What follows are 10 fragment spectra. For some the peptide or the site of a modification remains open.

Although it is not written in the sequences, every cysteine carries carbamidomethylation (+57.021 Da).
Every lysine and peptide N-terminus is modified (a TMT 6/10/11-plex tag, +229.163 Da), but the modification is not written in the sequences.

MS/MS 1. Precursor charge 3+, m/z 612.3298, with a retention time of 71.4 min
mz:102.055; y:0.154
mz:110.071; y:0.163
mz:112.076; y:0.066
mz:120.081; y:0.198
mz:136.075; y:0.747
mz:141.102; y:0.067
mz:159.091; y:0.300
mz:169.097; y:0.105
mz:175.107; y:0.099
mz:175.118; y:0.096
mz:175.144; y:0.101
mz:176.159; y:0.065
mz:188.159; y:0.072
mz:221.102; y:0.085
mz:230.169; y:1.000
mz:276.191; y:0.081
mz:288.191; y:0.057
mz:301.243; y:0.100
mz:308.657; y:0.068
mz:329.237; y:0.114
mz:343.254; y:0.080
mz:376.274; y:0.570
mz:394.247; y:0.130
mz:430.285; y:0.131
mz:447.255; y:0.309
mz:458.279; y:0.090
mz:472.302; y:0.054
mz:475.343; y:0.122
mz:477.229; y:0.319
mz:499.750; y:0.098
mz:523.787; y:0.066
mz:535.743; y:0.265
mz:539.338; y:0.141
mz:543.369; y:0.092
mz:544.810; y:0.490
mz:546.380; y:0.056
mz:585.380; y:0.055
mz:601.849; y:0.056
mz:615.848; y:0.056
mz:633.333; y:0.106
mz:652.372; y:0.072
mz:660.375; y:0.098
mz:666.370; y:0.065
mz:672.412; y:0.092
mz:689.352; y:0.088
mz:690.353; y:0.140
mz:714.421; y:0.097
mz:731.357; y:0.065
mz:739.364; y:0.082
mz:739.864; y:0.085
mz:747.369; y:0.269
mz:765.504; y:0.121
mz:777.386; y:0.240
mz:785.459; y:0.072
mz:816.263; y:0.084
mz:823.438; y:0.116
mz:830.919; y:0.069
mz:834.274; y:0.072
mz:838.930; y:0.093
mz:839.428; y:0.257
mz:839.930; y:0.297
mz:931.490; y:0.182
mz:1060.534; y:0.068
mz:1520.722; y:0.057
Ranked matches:
* VESSDVSDLLYK plus a sodium ion in place of a proton (+21.982 Da), site not determined: probable, 90%
Protein match: Proteasome subunit beta type-8 (Psmb8, P28063)
Fragment assignments: 102.055 immonium E, 136.075 immonium Y, 230.169 intact tag, 301.243 a1, 329.237 b1, 376.274 y1, 430.285 a2, 458.279 b2, 539.338 y2, 544.810 y7++, 689.352 y10++, 747.369 b5, 765.504 y4

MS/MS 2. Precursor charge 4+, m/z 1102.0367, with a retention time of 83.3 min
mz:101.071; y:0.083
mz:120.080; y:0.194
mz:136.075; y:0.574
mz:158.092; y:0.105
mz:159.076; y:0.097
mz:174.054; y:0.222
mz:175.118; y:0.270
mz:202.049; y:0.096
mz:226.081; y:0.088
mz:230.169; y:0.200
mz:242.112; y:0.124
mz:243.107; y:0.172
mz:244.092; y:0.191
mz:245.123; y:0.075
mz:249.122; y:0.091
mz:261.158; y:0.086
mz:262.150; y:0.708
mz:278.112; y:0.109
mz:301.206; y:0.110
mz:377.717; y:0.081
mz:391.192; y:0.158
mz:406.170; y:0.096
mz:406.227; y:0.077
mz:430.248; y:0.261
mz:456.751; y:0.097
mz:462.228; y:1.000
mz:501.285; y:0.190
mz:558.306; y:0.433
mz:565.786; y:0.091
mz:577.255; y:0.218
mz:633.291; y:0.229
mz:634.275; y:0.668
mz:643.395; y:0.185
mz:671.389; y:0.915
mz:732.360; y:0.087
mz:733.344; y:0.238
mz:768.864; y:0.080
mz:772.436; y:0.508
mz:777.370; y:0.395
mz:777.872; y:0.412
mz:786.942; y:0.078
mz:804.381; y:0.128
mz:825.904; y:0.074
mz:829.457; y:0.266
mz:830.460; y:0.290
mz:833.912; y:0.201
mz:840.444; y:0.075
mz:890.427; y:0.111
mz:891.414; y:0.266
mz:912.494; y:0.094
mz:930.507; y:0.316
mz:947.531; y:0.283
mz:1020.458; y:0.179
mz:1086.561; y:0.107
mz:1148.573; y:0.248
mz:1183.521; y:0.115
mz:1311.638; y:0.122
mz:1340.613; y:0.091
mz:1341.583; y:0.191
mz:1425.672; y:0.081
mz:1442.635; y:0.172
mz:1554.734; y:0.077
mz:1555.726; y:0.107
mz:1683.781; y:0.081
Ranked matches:
* LDVAEFSIYWDVNCTLLGDLPQAELQEAM[Oxidation]ARSMESR at M+2: uncertain, 40%
* LDVAEFSIYWDVNCTLLGDLPQAELQEAMARSM[Oxidation]ESR at M+2: outside chance, 15%
* something else: uncertain, 45%
Fragment assignments, assuming the first: 101.071 immonium Q, 120.080 immonium F, 136.075 immonium Y, 158.092 y1-NH3, 175.118 y1, 230.169 intact tag, 245.123 y2-NH3, 262.150 y2, 391.192 y3, 777.370 y13++, 777.872 y13++ isotope, 1183.521 y10, 1311.638 y23++

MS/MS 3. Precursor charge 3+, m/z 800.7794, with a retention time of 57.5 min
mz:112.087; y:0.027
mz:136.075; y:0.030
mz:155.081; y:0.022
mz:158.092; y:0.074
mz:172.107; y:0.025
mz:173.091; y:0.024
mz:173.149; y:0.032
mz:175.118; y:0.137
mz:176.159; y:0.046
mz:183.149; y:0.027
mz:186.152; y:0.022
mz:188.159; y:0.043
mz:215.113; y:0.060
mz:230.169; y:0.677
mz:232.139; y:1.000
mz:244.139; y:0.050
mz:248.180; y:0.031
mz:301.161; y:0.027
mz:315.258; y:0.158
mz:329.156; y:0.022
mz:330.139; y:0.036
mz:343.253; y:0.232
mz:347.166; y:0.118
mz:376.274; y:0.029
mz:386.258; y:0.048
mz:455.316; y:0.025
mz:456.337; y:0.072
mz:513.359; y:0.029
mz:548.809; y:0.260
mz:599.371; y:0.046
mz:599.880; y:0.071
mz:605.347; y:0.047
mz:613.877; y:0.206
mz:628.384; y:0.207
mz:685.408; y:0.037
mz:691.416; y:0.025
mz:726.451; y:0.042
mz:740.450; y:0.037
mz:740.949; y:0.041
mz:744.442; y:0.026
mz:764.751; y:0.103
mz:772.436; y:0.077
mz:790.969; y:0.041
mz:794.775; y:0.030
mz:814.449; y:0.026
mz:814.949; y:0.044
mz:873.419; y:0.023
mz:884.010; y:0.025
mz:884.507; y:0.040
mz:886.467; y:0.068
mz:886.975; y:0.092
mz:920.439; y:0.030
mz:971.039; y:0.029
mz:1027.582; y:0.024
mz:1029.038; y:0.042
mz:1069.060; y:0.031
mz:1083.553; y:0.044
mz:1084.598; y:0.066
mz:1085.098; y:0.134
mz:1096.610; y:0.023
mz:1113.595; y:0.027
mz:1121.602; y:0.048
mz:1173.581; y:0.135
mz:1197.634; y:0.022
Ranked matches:
* ILGDGSPKPGVTANSSLN[Deamidated]GR at M+1: probable, 90%
Modifications: deamidation on N18 | Calculated monoisotopic mass: 2398.3222 Da | Protein match: E3 ubiquitin-protein ligase CBL-B (Cblb, Q3TTA7) | Order taken from the database: P7-K8, P9-V11, A13-L17
Fragment assignments: 112.087 immonium R-NH3, 155.081 internal PG, 158.092 y1-NH3, 173.091 internal TA, 175.118 y1, 215.113 y2-NH3, 230.169 intact tag, 232.139 y2, 315.258 a1, 329.156 y3-H2O, 330.139 y3-NH3, 343.253 b1, 347.166 y3, 455.316 internal PK, 456.337 b2, 513.359 b3, 599.371 internal GSPK, 613.877 b8++, 628.384 b4, 685.408 b5, 740.450 b11++, 740.949 b11++ isotope, 744.442 a6, 772.436 b6, 790.969 b12++, 794.775 precursor-NH3+++, 814.449 y14++, 814.949 y14++ isotope, 886.467 y16++, 886.975 y16++ isotope, 920.439 y9, 1029.038 y19++, 1084.598 b18++, 1085.098 b18++ isotope, 1173.581 y12

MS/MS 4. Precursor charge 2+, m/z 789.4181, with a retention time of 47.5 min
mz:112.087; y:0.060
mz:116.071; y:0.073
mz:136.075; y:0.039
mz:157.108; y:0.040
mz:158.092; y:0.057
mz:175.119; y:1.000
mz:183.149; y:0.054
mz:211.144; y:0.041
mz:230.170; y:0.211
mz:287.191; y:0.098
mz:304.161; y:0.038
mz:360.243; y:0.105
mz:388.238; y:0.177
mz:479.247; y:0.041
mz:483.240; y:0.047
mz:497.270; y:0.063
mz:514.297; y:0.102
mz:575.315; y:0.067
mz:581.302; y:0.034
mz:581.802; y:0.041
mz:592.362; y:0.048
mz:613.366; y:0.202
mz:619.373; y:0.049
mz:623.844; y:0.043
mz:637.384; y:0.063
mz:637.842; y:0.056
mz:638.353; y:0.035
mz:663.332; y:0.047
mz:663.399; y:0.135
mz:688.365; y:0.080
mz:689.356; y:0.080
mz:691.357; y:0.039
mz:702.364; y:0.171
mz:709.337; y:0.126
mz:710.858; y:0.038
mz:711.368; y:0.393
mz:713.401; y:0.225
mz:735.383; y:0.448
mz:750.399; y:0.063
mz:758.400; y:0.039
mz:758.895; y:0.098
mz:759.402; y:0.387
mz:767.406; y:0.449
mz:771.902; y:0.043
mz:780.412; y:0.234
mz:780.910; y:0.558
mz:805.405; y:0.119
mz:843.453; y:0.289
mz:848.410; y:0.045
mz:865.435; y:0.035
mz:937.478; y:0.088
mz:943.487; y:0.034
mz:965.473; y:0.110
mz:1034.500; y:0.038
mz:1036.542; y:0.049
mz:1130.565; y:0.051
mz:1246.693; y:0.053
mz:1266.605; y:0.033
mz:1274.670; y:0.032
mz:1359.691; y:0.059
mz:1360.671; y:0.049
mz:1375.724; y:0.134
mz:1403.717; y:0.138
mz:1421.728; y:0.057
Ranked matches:
* GTPLDTEVPLER with a sodium ion in place of a proton (+21.982 Da) (unlocalised): probable, 90%
Fragment assignments: 112.087 immonium R-NH3, 157.108 y1-H2O, 158.092 y1-NH3, 175.119 y1, 183.149 internal PL-CO, 211.144 internal PL, 230.170 intact tag, 287.191 b1, 304.161 y2, 360.243 a2, 388.238 b2, 497.270 y4-NH3, 514.297 y4, 613.366 y5, 735.383 b5, 780.412 precursor-H2O++, 780.910 precursor-NH3++, 843.453 y7, 937.478 a7, 965.473 b7, 1274.670 b10, 1375.724 a11, 1403.717 b11

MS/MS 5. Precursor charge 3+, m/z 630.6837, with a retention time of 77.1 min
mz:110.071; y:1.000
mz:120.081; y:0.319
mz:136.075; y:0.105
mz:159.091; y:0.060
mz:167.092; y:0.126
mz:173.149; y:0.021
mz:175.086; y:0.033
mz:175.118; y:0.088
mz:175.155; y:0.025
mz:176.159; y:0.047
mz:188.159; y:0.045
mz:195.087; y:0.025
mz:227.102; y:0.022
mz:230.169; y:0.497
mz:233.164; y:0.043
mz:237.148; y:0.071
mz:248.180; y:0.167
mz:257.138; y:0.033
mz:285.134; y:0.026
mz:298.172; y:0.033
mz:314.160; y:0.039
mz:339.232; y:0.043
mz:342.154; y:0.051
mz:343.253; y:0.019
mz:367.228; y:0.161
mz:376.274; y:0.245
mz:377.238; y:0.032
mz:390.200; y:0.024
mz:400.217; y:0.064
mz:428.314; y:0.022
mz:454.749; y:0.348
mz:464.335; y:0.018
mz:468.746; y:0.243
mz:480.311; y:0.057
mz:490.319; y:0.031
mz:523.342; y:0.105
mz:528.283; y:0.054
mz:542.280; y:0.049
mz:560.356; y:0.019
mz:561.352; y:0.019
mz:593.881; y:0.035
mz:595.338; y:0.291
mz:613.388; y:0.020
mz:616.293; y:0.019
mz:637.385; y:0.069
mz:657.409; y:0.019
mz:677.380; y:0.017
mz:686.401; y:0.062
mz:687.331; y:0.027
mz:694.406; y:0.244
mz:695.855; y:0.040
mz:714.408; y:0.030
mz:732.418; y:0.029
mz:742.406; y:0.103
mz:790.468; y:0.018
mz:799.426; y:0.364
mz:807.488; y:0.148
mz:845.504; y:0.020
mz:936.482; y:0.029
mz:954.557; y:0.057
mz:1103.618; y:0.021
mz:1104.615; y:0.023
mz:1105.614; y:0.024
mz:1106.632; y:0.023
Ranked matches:
* HIDFGHFLGNFK: secure, 99%
Modifications: only the fixed ones | Calculated monoisotopic mass: 1889.0354 Da | Peptide ends: one end was not made by the enzyme | Order taken from the database: none
Fragment assignments: 110.071 immonium H, 120.081 immonium F, 167.092 internal GH-CO, 195.087 internal GH, 230.169 intact tag, 257.138 internal HF-CO, 285.134 internal HF, 298.172 b3++, 339.232 a1, 342.154 internal FGH, 367.228 b1, 376.274 y1, 400.217 b5++, 468.746 b6++, 480.311 b2, 523.342 y2, 542.280 b7++, 595.338 b3, 637.385 y3, 677.380 y4-NH3, 694.406 y4, 714.408 a4, 742.406 b4, 790.468 y5-NH3, 799.426 b5, 807.488 y5, 936.482 b6, 954.557 y6

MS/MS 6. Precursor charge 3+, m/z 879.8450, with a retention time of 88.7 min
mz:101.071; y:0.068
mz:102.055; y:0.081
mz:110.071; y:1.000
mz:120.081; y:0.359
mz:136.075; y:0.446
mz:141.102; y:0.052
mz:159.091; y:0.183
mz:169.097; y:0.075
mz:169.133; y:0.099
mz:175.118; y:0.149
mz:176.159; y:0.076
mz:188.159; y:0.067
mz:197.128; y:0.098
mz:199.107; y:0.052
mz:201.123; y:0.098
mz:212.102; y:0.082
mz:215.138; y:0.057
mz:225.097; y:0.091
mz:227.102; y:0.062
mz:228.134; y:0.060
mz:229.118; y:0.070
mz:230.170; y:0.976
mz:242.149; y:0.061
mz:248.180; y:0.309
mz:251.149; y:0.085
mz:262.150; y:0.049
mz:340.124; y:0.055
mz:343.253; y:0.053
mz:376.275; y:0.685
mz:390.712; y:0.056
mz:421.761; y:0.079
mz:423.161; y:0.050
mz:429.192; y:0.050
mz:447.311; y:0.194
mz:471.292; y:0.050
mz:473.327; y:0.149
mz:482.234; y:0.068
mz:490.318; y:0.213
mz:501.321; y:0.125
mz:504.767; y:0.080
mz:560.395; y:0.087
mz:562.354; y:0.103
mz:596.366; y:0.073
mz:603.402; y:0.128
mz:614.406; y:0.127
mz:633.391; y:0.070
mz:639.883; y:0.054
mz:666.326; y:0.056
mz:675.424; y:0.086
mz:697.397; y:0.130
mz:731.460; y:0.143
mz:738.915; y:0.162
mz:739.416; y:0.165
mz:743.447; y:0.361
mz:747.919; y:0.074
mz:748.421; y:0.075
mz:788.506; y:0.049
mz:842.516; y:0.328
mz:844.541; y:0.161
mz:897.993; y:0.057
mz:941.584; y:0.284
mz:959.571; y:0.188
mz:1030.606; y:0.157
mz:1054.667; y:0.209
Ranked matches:
* TGLIEVVLHSDTIAN[Deamidated]IQLNK: secure, 99%
Modifications: deamidation on N15 | Calculated monoisotopic mass: 2636.5155 Da | Order taken from the database: T1-L3
Fragment assignments: 101.071 immonium Q, 102.055 immonium E, 110.071 immonium H, 197.128 internal TI-H2O, 201.123 internal EV-CO, 215.138 internal TI, 225.097 internal HS, 228.134 internal LN, 229.118 internal EV, 230.170 intact tag, 242.149 internal IQ, 251.149 internal LH, 340.124 internal HSD, 376.275 y1, 473.327 a3, 490.318 y2, 501.321 b3, 596.366 b9++, 603.402 y3, 614.406 b4, 639.883 b10++, 697.397 b11++, 731.460 y4, 738.915 b12-H2O++, 739.416 b12-H2O++ isotope, 743.447 b5, 747.919 b12++, 748.421 b12++ isotope, 842.516 b6, 844.541 y5, 941.584 b7, 959.571 y6, 1030.606 y7, 1054.667 b8

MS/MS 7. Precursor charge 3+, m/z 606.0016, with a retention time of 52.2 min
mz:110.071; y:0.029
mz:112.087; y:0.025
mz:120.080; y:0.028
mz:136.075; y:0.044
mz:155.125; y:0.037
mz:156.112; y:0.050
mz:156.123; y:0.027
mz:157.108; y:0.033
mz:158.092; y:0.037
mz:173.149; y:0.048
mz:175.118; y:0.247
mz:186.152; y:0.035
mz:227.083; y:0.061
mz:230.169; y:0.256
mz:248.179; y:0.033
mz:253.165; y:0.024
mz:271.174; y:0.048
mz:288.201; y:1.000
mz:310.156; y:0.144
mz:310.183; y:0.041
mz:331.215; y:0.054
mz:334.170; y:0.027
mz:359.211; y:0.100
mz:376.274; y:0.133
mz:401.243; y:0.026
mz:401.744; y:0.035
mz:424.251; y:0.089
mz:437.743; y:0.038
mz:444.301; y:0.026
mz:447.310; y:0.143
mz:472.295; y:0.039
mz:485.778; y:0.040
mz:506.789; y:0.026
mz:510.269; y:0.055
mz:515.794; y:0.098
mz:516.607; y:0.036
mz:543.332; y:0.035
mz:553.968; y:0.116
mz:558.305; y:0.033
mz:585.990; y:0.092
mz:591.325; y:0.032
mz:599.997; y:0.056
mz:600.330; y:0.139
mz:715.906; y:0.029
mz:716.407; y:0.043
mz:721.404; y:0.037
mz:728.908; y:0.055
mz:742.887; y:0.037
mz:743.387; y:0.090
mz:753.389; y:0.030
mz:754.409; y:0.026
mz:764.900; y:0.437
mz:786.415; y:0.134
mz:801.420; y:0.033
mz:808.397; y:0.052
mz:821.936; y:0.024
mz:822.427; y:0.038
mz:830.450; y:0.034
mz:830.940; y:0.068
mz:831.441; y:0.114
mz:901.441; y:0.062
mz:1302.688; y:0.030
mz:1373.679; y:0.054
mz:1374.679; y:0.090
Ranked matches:
* EIAQDFKTDLR + a sodium ion in place of a proton (+21.982 Da) (site open): probable, 90%
Fragment assignments: 112.087 immonium R-NH3, 120.080 immonium F, 157.108 y1-H2O, 158.092 y1-NH3, 175.118 y1, 230.169 intact tag, 271.174 y2-NH3, 288.201 y2, 331.215 a1, 359.211 b1, 444.301 a2, 472.295 b2, 543.332 b3, 599.997 precursor-H2O+++, 600.330 precursor-NH3+++, 721.404 internal FKTD, 743.387 internal D[Cation:Na]FKT, 764.900 b9++, 808.397 b5

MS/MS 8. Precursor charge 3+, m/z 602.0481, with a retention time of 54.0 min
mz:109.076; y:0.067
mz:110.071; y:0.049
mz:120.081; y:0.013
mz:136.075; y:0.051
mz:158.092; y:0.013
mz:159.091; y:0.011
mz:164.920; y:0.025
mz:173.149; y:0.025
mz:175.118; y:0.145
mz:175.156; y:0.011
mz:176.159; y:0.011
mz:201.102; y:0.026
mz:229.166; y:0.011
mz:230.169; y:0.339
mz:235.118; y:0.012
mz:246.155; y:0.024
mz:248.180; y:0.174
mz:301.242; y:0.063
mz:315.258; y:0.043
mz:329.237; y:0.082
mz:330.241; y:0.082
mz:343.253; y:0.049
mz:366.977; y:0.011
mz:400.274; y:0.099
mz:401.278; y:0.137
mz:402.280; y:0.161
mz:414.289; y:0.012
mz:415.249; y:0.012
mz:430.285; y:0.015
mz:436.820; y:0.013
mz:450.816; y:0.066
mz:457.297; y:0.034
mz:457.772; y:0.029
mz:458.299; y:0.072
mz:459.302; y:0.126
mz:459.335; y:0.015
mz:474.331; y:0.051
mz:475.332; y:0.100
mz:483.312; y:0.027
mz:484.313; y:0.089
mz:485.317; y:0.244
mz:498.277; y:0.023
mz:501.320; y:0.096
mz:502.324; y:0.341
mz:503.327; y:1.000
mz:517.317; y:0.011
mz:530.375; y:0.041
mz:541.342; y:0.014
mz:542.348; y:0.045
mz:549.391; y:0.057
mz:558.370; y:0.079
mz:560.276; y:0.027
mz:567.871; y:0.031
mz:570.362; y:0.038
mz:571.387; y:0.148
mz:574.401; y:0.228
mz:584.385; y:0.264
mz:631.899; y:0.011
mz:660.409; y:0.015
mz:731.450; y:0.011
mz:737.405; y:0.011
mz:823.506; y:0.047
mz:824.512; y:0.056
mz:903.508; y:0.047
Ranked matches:
* LSLKPHQGPVLR at M+1: probable, 85%
* something else: outside chance, 15%
Modifications: only the fixed ones | Calculated monoisotopic mass: 1802.1296 Da | Protein match: PHD finger protein 12 (Phf12, Q5SPL2) | Order taken from the database: L3-K4, P5-H6, P9-L11
Fragment assignments: 110.071 immonium H, 158.092 y1-NH3, 175.118 y1, 230.169 intact tag, 315.258 a1, 343.253 b1, 430.285 b2, 450.816 b4++, 541.342 y5, 542.348 y5 isotope, 567.871 b6++, 631.899 b7++, 660.409 b8++, 903.508 y8

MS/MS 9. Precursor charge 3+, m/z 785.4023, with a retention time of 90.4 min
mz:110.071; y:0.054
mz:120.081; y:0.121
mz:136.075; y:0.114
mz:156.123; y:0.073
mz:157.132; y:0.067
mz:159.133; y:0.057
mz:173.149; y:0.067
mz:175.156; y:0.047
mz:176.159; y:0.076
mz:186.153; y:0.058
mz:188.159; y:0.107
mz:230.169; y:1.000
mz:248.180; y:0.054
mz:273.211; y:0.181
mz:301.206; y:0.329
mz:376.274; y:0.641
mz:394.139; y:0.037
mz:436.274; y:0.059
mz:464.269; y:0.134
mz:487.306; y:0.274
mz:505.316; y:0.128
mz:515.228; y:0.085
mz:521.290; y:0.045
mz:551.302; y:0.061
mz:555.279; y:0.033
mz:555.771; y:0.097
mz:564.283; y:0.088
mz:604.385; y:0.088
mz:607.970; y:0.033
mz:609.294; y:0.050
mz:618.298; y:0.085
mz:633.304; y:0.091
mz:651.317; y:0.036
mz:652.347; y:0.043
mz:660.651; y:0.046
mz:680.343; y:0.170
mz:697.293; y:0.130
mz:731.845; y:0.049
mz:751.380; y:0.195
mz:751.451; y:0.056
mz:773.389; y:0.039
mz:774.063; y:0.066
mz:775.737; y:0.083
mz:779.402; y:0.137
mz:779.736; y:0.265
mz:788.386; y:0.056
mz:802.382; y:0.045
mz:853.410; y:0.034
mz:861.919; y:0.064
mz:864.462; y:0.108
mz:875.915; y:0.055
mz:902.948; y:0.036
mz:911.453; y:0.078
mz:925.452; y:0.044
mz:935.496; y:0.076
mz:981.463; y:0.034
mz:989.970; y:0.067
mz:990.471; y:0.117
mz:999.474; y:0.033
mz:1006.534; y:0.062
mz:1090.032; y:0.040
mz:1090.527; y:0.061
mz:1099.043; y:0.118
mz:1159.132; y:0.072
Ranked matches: no peptide assigned

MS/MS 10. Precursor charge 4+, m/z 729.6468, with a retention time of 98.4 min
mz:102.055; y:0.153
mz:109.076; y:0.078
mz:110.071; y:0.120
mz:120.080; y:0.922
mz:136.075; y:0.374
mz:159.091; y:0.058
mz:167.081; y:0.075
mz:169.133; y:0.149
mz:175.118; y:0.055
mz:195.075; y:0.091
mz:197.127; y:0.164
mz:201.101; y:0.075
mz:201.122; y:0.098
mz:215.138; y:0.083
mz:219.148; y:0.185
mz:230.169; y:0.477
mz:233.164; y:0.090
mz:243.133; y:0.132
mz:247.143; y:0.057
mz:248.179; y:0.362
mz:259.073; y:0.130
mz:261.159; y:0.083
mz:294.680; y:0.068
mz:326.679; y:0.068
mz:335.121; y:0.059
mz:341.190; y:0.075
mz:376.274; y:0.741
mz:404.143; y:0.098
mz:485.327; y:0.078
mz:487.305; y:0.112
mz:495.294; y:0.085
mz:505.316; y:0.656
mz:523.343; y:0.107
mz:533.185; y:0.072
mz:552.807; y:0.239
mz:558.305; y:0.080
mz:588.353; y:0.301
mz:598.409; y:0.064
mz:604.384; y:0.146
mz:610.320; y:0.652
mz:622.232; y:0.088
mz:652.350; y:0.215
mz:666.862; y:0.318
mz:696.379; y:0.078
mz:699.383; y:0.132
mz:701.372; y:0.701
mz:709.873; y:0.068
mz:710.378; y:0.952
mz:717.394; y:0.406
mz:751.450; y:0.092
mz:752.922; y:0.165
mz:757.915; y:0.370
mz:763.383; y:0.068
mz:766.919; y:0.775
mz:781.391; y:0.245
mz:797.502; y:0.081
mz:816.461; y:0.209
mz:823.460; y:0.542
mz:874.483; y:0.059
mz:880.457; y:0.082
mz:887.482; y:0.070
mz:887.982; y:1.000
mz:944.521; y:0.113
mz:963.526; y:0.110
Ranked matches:
* CKLEDDLSLLEIFVEM[Oxidation]EK at M+1: secure, 99%
Modifications: oxidation on M16 | Calculated monoisotopic mass: 2913.5688 Da | Protein match: Caspase-8 (Casp8, O89110) | Order taken from the database: C1-E4
Fragment assignments: 102.055 immonium E, 120.080 immonium F, 201.122 internal LS, 215.138 internal LE-CO, 219.148 internal FV-CO, 230.169 intact tag, 233.164 internal IF-CO, 243.133 internal LE, 247.143 internal FV, 261.159 internal IF, 294.680 y3-CH4SO++, 326.679 y3++, 376.274 y1, 487.305 y2-H2O, 495.294 b4++, 505.316 y2, 552.807 b5++, 588.353 y3-CH4SO, 610.320 b6++, 652.350 y3, 666.862 b7++, 701.372 b8-H2O++, 710.378 b8++, 717.394 y4-CH4SO, 757.915 b9-H2O++, 763.383 y4-H2O, 766.919 b9++, 781.391 y4, 816.461 y5-CH4SO, 823.460 b10++, 880.457 y5, 887.982 b11++, 944.521 b12++, 963.526 y6-CH4SO

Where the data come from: The sample is from Mus musculus. Sample conditions: material: CD4+ T cell blasts; extract: streptavidin affinity purification; mixed: p110δ-AviTag vs control pull-down, unstimulated vs TCR-stimulated. The peptides come from proteins digested with trypsin. The spectra come from Q Exactive Plus, and fragmentation was by HCD.